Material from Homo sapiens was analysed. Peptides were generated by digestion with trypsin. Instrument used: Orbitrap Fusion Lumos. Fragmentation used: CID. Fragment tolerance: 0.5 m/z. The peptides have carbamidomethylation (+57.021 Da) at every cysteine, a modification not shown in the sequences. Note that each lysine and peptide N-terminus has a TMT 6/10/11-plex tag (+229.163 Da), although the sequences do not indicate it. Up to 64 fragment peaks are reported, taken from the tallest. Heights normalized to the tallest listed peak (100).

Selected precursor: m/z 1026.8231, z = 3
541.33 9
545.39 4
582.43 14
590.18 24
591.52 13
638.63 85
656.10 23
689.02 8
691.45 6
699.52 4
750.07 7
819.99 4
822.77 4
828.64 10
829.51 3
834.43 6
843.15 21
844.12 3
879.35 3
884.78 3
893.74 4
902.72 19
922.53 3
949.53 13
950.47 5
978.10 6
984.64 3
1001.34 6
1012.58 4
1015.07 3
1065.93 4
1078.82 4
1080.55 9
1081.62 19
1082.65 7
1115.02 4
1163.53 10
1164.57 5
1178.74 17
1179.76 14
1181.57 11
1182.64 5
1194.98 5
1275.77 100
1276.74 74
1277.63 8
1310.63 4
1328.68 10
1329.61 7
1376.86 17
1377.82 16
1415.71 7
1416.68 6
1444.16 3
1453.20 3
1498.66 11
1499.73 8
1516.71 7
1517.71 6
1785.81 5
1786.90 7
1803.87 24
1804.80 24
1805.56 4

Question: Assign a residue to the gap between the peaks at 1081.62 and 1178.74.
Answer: Observed difference: 97.12. Matching residue: proline (P). Residue mass: 97.05.

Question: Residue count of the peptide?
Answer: 25 residues in total.

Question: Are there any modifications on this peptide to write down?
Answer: No, none.

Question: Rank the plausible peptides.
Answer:
#1 DTVCEDMTFSTWTPPPGVHSQTLSR: very strong

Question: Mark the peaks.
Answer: 545.39 [b3], 590.18 [y11++], 591.52 [b8++], 638.63 [y12++], 689.02 [y13++], 691.45 [y6], 828.64 [y7], 829.51 [y7 isotope], 834.43 [b5], 843.15 [b12-H2O++], 902.72 [b13++], 949.53 [b6 or y17++], 984.64 [y9], 1080.55 [b7], 1081.62 [y10], 1082.65 [y10 isotope], 1163.53 [b8-H2O], 1164.57 [b8-H2O isotope], 1178.74 [y11], 1179.76 [y11 isotope], 1181.57 [b8], 1182.64 [b8 isotope], 1275.77 [y12], 1276.74 [y12 isotope], 1310.63 [b9-H2O], 1328.68 [b9], 1329.61 [b9 isotope], 1376.86 [y13], 1377.82 [y13 isotope], 1415.71 [b10], 1416.68 [b10 isotope], 1498.66 [b11-H2O], 1499.73 [b11-H2O isotope], 1516.71 [b11], 1517.71 [b11 isotope], 1785.81 [b13-H2O], 1786.90 [b13-H2O isotope], 1803.87 [b13], 1804.80 [b13 isotope]

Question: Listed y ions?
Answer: y6, y7, y9, y10, y11, y12 and y13.

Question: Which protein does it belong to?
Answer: Adhesion G protein-coupled receptor E2 (ADGRE2, Q9UHX3), residues 256 to 280; the same sequence is also encoded elsewhere (other genes: 1).

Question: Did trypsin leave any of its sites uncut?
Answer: Missed cleavages: none.

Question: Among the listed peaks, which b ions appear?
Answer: b3, b5, b7, b8, b9, b10, b11 and b13.